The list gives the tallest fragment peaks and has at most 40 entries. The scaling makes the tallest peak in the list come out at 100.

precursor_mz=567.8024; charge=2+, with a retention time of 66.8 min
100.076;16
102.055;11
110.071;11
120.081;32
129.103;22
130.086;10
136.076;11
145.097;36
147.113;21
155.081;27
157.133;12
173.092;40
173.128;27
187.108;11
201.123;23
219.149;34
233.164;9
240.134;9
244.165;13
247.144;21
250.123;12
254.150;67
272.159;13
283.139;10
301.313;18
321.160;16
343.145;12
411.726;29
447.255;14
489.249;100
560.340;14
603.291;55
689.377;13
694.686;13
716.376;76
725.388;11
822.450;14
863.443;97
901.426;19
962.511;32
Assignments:
120.081,imm(F)
129.103,y1-H2O+
130.086,y1-NH3+
145.097,a2+
147.113,y1+
155.081,b2-H2O+
173.092,b2+
173.128,int TV-CO
201.123,int TV
219.149,int VF-CO
240.134,int PAA
244.165,a3+
247.144,int VF
250.123,y2+
254.150,b3-H2O+
272.159,b3+
283.139,int NPA
321.160,y3+
343.145,int PAAC
489.249,y5+
603.291,y6+
716.376,y7+
863.443,y8+
962.511,y9+
Peptide: ATVFLNPAACK
P(correct): 99%
Alternative assignments: -
PTMs: none | Theoretical neutral mass: 1133.5903 Da | Intensity explained: 78% | Bonds covered: 8 of 10 | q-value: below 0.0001 | Source protein: Acylglycerol kinase, mitochondrial (Agk, Q9ESW4) | Taxon: Mus musculus | Measured neutral mass: 1133.590 Da

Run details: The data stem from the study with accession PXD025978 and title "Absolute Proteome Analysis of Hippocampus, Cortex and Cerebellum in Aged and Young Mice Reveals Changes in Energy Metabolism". Species of origin: Mus musculus. The enzyme used for digestion was trypsin. MS2 spectra: HCD, acquired on Q Exactive HF.